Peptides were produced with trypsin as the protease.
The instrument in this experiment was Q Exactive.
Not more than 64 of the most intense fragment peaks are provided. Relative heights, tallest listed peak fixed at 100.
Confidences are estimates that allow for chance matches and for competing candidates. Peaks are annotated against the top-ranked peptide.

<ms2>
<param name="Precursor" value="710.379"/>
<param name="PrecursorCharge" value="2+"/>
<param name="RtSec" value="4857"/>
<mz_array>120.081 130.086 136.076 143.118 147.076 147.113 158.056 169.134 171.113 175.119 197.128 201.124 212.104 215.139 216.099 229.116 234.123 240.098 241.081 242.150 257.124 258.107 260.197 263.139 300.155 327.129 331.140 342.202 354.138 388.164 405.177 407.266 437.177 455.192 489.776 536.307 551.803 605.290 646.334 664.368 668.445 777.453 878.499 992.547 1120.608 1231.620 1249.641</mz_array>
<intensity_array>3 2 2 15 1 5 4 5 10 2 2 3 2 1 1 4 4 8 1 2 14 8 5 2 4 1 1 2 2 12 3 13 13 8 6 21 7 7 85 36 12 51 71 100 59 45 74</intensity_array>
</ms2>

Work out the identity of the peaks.
| m/z | ion |
|---|---|
| 147.113 | y1 |
| 260.197 | y2 |
| 407.266 | y3 |
| 536.307 | y4 |
| 664.368 | y5 |
| 777.453 | y6 |
| 878.499 | y7 |
| 992.547 | y8 |
| 1120.608 | y9 |
| 1249.641 | y10 |
| 171.113 | b2 |
| 300.155 | b3 |
| 130.086 | y1-NH3 |
| 551.803 | y9-H2O(2+) |
| 1231.620 | y10-H2O |
| 143.118 | a2 |
| 197.128 | int. TL-H2O |
| 215.139 | int. TL |
| 216.099 | int. NT |
| 240.098 | int. EQ-H2O |
| 242.150 | int. LQ |
| 258.107 | int. EQ |
| 405.177 | int. QEF |
| 120.081 | imm. F |

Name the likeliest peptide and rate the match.
AVEQNTLQEFLK
Conf.: 99%